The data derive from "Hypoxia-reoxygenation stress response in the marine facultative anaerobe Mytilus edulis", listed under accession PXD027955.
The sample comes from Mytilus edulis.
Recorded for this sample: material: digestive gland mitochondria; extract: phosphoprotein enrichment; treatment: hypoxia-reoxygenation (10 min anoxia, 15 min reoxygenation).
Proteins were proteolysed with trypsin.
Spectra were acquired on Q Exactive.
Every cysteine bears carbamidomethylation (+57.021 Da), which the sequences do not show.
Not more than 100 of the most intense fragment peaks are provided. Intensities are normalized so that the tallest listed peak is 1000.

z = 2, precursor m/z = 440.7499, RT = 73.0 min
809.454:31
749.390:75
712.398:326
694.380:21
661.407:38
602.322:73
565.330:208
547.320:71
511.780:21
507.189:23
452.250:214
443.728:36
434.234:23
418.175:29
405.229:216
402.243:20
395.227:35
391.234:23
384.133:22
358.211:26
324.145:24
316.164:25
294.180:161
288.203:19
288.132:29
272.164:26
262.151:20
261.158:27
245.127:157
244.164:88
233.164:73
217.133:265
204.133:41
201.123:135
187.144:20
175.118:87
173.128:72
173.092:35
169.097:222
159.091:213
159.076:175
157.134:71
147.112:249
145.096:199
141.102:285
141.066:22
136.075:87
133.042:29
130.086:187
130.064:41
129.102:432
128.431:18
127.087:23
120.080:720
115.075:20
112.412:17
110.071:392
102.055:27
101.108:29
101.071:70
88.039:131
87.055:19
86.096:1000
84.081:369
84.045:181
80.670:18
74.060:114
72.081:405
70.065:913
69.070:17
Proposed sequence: APFIGTFK, 99%
Mods: none | Elemental formula: C44H65N9O10 | Bonds covered: 7 of 7 | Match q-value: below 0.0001 | Measured neutral mass: 879.485 Da | Residues whose order the peaks leave open: none
Peak identities: [(147.112, "y_1+"), (294.180, "y_2+"), (395.227, "y_3+"), (452.250, "y_4+"), (565.330, "y_5+"), (712.398, "y_6+"), (809.454, "y_7+"), (405.229, "y_7++"), (169.097, "b_2+"), (316.164, "b_3+"), (129.102, "y_1-H2O+"), (130.086, "y_1-NH3+"), (434.234, "y_4-H2O+"), (547.320, "y_5-H2O+"), (141.102, "a_2+"), (141.066, "int. GT-H2O"), (159.076, "int. GT"), (217.133, "int. PF-CO"), (233.164, "int. FI-CO"), (245.127, "int. PF"), (261.158, "int. FI"), (358.211, "int. PFI"), (70.065, "imm(P)"), (74.060, "imm(T)"), (84.081, "imm(K-NH3)"), (86.096, "imm(L/I)"), (101.108, "imm(K)"), (120.080, "imm(F)")]